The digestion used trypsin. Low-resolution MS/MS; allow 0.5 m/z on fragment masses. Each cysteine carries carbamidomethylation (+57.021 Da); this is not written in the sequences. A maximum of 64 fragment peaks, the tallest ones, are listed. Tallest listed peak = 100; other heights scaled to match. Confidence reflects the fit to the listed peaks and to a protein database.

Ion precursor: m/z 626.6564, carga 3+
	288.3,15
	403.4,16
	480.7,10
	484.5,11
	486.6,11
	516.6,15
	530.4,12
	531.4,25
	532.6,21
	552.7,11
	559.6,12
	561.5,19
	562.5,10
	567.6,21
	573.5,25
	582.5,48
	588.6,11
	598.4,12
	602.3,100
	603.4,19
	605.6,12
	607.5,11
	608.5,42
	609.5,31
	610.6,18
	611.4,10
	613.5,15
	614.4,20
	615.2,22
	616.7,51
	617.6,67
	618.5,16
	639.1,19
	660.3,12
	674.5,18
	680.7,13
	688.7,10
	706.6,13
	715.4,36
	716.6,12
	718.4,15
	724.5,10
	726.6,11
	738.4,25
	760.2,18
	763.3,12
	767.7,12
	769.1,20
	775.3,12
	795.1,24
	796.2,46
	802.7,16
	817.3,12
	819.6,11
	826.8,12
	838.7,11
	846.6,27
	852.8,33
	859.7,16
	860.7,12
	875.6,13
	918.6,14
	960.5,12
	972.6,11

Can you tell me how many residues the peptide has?
The peptide has 16 residues.

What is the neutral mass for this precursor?
It comes to 1876.947 Da, via (m/z − 1.00728) × 3.

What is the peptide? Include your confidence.
KNGYQDLVNMIAQDIR (confidence 0.99)

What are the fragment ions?
602.3  y5
582.5  b10²⁺
796.2  b14²⁺
715.4  y6
852.8  b15²⁺
846.6  y7
738.4  b13²⁺
531.4  y4
603.4  y5 M+1
639.1  b11²⁺
674.5  b12²⁺
403.4  y3
288.3  y2
918.6  b8
875.6  y15²⁺
530.4  y9²⁺
960.5  y8
716.6  y6 M+1
819.6  b7

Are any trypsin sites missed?
1, namely after K1.